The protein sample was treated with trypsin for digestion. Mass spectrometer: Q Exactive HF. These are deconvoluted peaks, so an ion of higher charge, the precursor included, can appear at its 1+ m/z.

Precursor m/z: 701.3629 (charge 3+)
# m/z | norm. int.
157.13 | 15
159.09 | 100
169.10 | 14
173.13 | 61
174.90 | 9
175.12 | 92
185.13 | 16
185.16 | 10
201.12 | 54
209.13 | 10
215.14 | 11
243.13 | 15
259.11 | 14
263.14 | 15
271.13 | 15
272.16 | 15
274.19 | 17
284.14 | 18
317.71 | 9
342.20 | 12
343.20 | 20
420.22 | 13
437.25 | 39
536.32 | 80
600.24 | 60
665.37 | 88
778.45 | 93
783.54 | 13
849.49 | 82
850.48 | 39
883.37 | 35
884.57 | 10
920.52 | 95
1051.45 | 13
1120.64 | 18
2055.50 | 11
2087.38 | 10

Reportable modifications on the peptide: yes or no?
The answer is no.

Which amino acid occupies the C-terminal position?
Arginine, R.

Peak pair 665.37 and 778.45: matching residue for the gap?
The two peaks differ by 113.08; this matches leucine or isoleucine (L/I), residue mass 113.08.

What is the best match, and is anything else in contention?
FAHEDPWVSLAALEVYVR [99%]

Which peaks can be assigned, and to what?
y(1): 175.12
y(2): 274.19
y(3): 437.25
y(4): 536.32
y(5): 665.37
y(6): 778.45
y(7): 849.49
y(8): 920.52
y(10): 1120.64
b(5): 600.24
b(7): 883.37
y(3)-17: 420.22
b(9)-18: 1051.45
int(LA-28): 157.13
int(SL-28): 173.13
int(LA): 185.13
int(SL): 201.12
int(LE-28): 215.14
int(LE): 243.13
int(VY): 263.14
int(SLA): 272.16
int(PW): 284.14
int(LEV): 342.20
int(SLAA): 343.20
W immonium: 159.09

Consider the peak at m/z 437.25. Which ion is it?
m/z 437.25 = y(3); the last 3 residues (YVR), charge 1+.

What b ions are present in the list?
b5 and b7.

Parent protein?
Biotin carboxylase (SMACR_09567, A0A8S8ZG96), residues 1084 to 1101.